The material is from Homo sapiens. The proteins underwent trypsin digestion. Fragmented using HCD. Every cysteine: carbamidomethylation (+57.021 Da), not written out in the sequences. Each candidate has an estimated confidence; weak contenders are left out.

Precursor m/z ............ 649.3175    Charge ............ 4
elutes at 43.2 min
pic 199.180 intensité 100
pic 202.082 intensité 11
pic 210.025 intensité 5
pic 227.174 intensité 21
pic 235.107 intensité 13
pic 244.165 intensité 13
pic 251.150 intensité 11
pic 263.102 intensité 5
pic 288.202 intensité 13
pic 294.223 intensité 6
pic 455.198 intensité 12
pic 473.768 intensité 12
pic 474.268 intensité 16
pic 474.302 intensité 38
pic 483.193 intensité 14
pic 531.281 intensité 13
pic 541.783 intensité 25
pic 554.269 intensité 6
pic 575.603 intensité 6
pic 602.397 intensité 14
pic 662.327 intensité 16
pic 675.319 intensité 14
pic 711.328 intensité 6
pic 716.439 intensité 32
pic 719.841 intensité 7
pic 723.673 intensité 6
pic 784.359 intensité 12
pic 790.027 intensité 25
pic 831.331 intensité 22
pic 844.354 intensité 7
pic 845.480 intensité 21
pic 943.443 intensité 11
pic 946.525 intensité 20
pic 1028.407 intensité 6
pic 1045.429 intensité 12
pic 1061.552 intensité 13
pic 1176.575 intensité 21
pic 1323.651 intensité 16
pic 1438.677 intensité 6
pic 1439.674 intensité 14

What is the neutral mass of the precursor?
The expression (m/z − 1.00728) × 4 evaluates to 2593.241 Da.

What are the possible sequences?
IISNSGHSFNVDFDDTENKSVLR, probability 0.99

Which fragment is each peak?
y_2 288.202
y_4 474.302
y_5 602.397
y_6 716.439
y_7 845.480
y_8 946.525
y_8 2+ 473.768
y_9 1061.552
y_9 2+ 531.281
y_10 1176.575
y_11 1323.651
y_11 2+ 662.327
y_12 1438.677
y_12 2+ 719.841
y_16 2+ 943.443
y_21 3+ 790.027
b_2 227.174
y_12-NH3 2+ 711.328
a_2 199.180
internal-SN 202.082
internal-SF 235.107
internal-DF 263.102

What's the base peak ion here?
m/z 199.180 = a_2; the first 2 residues (II), charge 1+, minus CO.